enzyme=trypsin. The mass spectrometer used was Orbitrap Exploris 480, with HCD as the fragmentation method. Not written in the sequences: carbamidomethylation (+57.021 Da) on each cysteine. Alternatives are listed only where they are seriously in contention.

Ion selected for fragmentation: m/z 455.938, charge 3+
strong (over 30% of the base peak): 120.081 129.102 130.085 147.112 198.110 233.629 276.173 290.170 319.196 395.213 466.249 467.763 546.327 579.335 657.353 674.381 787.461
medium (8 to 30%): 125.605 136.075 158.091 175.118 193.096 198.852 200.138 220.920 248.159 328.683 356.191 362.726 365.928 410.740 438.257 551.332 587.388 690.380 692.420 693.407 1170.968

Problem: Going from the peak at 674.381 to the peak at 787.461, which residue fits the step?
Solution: That is a gap of 113.080, so it matches leucine or isoleucine (L/I) (residue mass 113.084).

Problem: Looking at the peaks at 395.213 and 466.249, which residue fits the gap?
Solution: Observed 71.036, residue mass 71.037, matched to alanine (A).

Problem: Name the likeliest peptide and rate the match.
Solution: RTHALLQNIATK, 99%

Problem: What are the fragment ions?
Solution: y(1)-H2O at 129.102, y(1)-NH3 at 130.085, y(1) at 147.112, b(3)++ at 198.110, b(4)++ at 233.629, y(2) at 248.159, b(5)++ at 290.170, y(3) at 319.196, internal LQN at 356.191, b(3) at 395.213, b(7)++ at 410.740, a(4) at 438.257, b(4) at 466.249, b(8)++ at 467.763, y(5) at 546.327, b(5) at 579.335, y(6)-NH3 at 657.353, y(6) at 674.381, b(6) at 692.420, y(7) at 787.461